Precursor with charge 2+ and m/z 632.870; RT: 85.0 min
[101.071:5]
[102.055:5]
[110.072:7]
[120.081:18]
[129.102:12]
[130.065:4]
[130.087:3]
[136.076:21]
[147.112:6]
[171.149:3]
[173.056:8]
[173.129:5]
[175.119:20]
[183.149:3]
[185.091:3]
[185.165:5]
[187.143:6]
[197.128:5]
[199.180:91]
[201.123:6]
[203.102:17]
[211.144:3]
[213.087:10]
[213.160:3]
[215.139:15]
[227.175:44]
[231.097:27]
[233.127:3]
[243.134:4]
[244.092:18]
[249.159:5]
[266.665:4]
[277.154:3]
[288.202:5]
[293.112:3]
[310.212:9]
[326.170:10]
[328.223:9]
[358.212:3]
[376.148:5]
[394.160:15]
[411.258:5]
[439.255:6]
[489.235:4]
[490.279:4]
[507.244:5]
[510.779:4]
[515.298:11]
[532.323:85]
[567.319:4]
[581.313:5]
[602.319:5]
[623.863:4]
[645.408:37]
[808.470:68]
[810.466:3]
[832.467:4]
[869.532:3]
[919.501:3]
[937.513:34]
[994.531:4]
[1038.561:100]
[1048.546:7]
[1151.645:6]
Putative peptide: LLTEYLPFLR
Conf.: 99%
Modified residues: none; Intensity explained: 83%; From protein: Actin-related protein 2/3 complex subunit (100118079, A0A7M7M205); Protein's organism: Nasonia vitripennis; Measured neutral mass: 1263.725 Da; Residues whose order the peaks leave open: P7-F8
Fragment matches:
[101.071:5] ?
[102.055:5] E immonium
[110.072:7] ?
[120.081:18] F immonium
[129.102:12] ?
[130.065:4] ?
[130.087:3] ?
[136.076:21] Y immonium
[147.112:6] ?
[171.149:3] ?
[173.056:8] ?
[173.129:5] ?
[175.119:20] y1
[183.149:3] internal LP-CO
[185.091:3] ?
[185.165:5] ?
[187.143:6] internal LT-CO
[197.128:5] internal LT-H2O
[199.180:91] a2
[201.123:6] ?
[203.102:17] internal TE-CO
[211.144:3] internal LP
[213.087:10] internal TE-H2O
[213.160:3] ?
[215.139:15] internal LT
[227.175:44] b2
[231.097:27] internal TE
[233.127:3] ?
[243.134:4] ?
[244.092:18] ?
[249.159:5] internal YL-CO
[266.665:4] ?
[277.154:3] internal YL
[288.202:5] y2
[293.112:3] internal EY
[310.212:9] b3-H2O
[326.170:10] ?
[328.223:9] b3
[358.212:3] internal LPF
[376.148:5] internal TEY-H2O
[394.160:15] internal TEY
[411.258:5] ?
[439.255:6] b4-H2O
[489.235:4] ?
[490.279:4] ?
[507.244:5] internal LTEY
[510.779:4] y8-H2O++
[515.298:11] y4-NH3
[532.323:85] y4
[567.319:4] y9-H2O++
[581.313:5] ?
[602.319:5] b5-H2O
[623.863:4] precursor-H2O++
[645.408:37] y5
[808.470:68] y6
[810.466:3] ?
[832.467:4] ?
[869.532:3] ?
[919.501:3] y7-H2O
[937.513:34] y7
[994.531:4] ?
[1038.561:100] y8
[1048.546:7] ?
[1151.645:6] y9

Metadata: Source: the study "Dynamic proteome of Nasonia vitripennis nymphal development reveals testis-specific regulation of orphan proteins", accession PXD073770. The sample was obtained from Nasonia vitripennis. The peptides result from digestion with trypsin. MS used: Q Exactive HF.